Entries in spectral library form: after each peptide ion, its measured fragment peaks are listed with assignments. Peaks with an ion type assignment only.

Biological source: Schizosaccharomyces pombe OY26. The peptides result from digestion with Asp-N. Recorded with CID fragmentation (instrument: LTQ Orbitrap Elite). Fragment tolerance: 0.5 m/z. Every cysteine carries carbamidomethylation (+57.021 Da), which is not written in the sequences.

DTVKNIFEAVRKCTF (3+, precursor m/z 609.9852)
(441.24 154) "y7++"
(571.77 517) "y14+++"
(636.14 159) "y10++"
(693.06 999) "y11++"
(711.51 200) "y5+"
(757.29 995) "y12++"
(806.43 236) "y13++"
(881.51 156) "y7+"
Reliability: confident

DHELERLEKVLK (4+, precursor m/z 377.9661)
(129.04 999) "y1-H2O+"
(147.02 616) "y1+"
(253.10 777) "b2+"
(260.21 942) "y2+"
(382.11 452) "b3+"
(390.93 401) "b6++"
(443.28 441) "y7++"
(507.91 406) "y8++"
(511.93 988) "b8++"
(576.04 574) "b9++"
Reliability: confident

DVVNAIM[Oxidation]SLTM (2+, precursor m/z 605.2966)
(251.15 523) "y2+"
(314.07 264) "b3+"
(481.07 183) "b5-H2O+"
(499.09 999) "b5+"
(612.38 275) "b6+"
(711.24 589) "y6+"
(759.24 574) "b7+"
(896.34 277) "y8+"
(959.35 763) "b9+"
(960.50 174) "b9+ M+1"
(1060.53 374) "b10+"
(1061.70 197) "b10+ M+1"
Reliability: confident

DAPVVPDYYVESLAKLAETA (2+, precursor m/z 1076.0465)
(355.38 58) "a4+"
(383.17 80) "b4+"
(482.30 244) "b5+"
(632.50 74) "y6+"
(703.54 63) "y7+"
(835.87 89) "y15++"
(903.67 81) "y9+"
(934.60 57) "y17++"
(981.28 115) "b18++"
(983.20 999) "y18++"
(1020.53 82) "b9+"
(1031.84 306) "b19++"
(1131.59 92) "y11+"
(1132.75 57) "y11+ M+1"
(1294.63 89) "y12+"
(1335.76 62) "b12+"
(1519.78 54) "b14+"
(1520.80 50) "b14+ M+1"
(1652.00 121) "y15-H2O+"
(1653.09 77) "y15-H2O+ M+1"
(1669.87 753) "y15+"
(1670.88 829) "y15+ M+1"
(1769.08 119) "y16+"
(1770.12 89) "y16+ M+1"
(1831.81 50) "b17+"
Reliability: confident

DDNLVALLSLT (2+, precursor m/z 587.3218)
(230.99 28) "b2+"
(233.11 74) "y2+"
(302.19 318) "y3-H2O+"
(320.17 265) "y3+"
(327.14 43) "b3-H2O+"
(345.29 89) "b3+"
(430.20 109) "a4+"
(433.29 667) "y4+"
(458.18 405) "b4+"
(539.28 49) "b5-H2O+"
(540.25 210) "b5-NH3+"
(546.42 888) "y5+"
(557.27 999) "b5+"
(558.35 63) "b5+ M+1"
(611.26 247) "b6-NH3+"
(617.42 985) "y6+"
(618.40 56) "y6+ M+1"
(628.30 804) "b6+"
(716.45 300) "y7+"
(723.30 32) "b7-H2O+"
(724.35 707) "b7-NH3+"
(725.43 64) "b7-NH3+ M+1"
(741.39 904) "b7+"
(742.52 67) "b7+ M+1"
(836.55 61) "b8-H2O+"
(837.43 354) "b8-NH3+"
(854.47 883) "b8+"
(855.67 34) "b8+ M+1"
(923.48 235) "b9-H2O+"
(941.44 137) "b9+"
(1036.58 306) "b10-H2O+"
(1054.60 104) "b10+"
Reliability: confident